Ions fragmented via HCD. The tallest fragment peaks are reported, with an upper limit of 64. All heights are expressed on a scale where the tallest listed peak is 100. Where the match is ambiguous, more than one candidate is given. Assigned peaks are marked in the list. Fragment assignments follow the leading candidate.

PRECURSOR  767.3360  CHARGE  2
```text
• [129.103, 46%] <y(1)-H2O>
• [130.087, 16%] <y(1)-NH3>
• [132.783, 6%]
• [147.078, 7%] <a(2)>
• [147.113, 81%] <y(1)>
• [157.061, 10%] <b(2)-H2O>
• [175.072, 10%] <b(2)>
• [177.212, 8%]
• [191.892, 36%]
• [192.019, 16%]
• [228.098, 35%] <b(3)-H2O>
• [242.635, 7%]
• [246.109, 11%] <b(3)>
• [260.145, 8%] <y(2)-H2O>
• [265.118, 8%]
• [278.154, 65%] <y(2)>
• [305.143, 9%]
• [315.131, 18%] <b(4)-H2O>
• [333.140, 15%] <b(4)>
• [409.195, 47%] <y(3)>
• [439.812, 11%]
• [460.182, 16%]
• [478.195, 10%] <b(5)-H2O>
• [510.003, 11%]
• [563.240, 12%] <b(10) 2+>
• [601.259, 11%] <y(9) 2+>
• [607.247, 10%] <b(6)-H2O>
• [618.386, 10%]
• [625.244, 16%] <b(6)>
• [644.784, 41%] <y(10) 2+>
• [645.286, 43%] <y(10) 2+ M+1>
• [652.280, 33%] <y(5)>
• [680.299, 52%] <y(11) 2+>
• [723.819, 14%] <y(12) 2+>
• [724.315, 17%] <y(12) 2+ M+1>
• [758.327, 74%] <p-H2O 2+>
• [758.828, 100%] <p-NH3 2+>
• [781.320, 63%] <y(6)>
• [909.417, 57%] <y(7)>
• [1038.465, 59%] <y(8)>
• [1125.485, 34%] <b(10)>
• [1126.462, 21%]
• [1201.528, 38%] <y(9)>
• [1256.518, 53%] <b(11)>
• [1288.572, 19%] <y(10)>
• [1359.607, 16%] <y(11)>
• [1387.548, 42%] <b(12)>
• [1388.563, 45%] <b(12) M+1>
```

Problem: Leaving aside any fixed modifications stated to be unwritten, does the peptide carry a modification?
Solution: No.

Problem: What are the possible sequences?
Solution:
1. SSASYEKENEMMK | 99%

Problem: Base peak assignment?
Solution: It is p-NH3 2+ at m/z 758.828: the whole peptide after loss of ammonia.

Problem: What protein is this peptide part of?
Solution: DNA-binding protein Ikaros (IKZF1, Q13422), residues 295 to 307.